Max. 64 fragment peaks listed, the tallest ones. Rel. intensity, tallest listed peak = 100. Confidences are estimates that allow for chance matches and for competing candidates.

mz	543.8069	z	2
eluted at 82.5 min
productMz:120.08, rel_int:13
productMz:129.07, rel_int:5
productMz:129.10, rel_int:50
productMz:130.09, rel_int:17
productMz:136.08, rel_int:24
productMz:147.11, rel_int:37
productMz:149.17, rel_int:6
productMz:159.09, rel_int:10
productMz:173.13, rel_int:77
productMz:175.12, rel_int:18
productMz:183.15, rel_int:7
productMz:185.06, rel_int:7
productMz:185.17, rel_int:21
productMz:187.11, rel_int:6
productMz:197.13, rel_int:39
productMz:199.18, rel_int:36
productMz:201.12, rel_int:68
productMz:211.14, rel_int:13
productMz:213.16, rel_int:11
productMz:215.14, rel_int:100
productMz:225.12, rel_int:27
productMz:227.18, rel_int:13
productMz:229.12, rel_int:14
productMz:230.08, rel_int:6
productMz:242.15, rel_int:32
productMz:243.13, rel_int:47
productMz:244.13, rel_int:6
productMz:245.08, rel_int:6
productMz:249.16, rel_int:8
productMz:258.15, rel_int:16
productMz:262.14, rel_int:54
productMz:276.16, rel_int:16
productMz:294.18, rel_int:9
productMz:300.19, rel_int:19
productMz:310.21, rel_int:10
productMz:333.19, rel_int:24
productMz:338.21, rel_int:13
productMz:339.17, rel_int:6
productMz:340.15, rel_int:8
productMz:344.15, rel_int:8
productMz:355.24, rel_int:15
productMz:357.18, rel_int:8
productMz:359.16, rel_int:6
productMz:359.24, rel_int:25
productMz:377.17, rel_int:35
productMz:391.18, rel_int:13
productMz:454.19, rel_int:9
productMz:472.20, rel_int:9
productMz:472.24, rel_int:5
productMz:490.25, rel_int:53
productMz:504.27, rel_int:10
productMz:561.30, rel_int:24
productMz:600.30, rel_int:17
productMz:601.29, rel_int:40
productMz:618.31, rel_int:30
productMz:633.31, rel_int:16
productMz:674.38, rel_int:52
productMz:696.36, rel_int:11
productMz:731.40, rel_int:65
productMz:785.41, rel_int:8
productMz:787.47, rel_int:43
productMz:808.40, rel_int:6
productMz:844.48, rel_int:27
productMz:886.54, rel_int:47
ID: ELILQLDDK
Probability correct: 0.50
Could also be: ELIIQLDDK 0.50
Leucine and isoleucine cannot be told apart here.
Measured neutral mass: 1085.599 Da
Fragment matches (best match): 147.11 (y(1)) | 262.14 (y(2)) | 377.17 (y(3)) | 490.25 (y(4)) | 618.31 (y(5)) | 731.40 (y(6)) | 844.48 (y(7)) | 243.13 (b(2)) | 129.10 (y(1)-H2O) | 130.09 (y(1)-NH3) | 244.13 (y(2)-H2O) | 359.16 (y(3)-H2O) | 472.24 (y(4)-H2O) | 600.30 (y(5)-H2O) | 601.29 (y(5)-NH3) | 225.12 (b(2)-H2O) | 338.21 (b(3)-H2O) | 215.14 (a(2)) | 344.15 (int. LDD) | 355.24 (int. ILQ) | 357.18 (int. QLD) | 472.20 (int. QLDD)
Probably co-isolated: IKDLDAELVEIDEK, charge 3, m/z 543.96; its peaks: 276.16 (y(2)) | 391.18 (y(3)) | 504.27 (y(4)) | 633.31 (y(5)) | 785.41 (b(7))

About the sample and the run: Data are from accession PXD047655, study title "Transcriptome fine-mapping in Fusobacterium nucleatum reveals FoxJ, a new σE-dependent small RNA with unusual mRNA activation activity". This one is from Fusobacterium nucleatum subsp. nucleatum ATCC 23726. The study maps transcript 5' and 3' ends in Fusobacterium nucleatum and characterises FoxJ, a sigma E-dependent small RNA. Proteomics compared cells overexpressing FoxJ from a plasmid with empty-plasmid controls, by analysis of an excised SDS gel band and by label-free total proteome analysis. Recorded for this sample: strain: ATCC 23726; material: cells; genome: NZ_CP028109.1. Protease for the digest: trypsin. Mass spectrometer: Orbitrap Fusion. Fragmentation method: HCD.